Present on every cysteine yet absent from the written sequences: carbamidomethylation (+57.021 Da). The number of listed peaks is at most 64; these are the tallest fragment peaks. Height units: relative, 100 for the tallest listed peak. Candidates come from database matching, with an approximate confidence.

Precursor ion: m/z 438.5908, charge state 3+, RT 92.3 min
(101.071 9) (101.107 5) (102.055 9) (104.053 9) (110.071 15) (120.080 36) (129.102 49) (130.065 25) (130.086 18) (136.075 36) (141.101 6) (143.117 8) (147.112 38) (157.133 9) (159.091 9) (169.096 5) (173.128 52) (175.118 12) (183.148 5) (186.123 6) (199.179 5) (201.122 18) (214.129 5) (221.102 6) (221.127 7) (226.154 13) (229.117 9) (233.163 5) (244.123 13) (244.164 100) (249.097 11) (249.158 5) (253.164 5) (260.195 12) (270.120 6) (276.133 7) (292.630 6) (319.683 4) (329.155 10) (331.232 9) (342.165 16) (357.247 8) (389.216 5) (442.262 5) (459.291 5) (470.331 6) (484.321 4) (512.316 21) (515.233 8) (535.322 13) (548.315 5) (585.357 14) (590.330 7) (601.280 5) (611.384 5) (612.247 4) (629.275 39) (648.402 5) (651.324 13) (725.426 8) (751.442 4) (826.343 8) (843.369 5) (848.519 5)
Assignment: SIQHSLIFQIK
Confidence in the match: firm, 99%
Modified residues: none; Elemental formula: C61H100N16O16; Precursor mass error: +0.2 ppm; Backbone bonds with an ion: 6 of 10; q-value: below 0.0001; Precursor neutral mass: 1312.751 Da; Order taken from the database: S1-I2, Q3-H4, S5-L6, F8-Q9
Ions assigned: 147.112 = y1, 260.195 = y2, 535.322 = y4, 648.402 = y5, 848.519 = y7, 201.122 = b2, 129.102 = y1-H2O, 130.086 = y1-NH3, 548.315 = y9-H2O²⁺, 173.128 = a2, 389.216 = internal-IFQ, 101.071 = Q immonium, 101.107 = K immonium, 110.071 = H immonium, 120.080 = F immonium
Probable second peptide in the scan: GRDWNVDLIPK, charge 3, m/z 438.24; its peaks: 214.129 = b2, 244.164 = y2, 329.155 = b3, 357.247 = y3, 470.331 = y4, 515.233 = b4, 585.357 = y5, 629.275 = b5, 843.369 = b7

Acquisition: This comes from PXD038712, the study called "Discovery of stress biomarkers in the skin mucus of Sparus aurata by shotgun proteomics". Material from Sparus aurata was analysed. Sample conditions: material: skin mucus; treatment: hypoxia. Proteolysis was carried out with trypsin. Recorded on Q Exactive.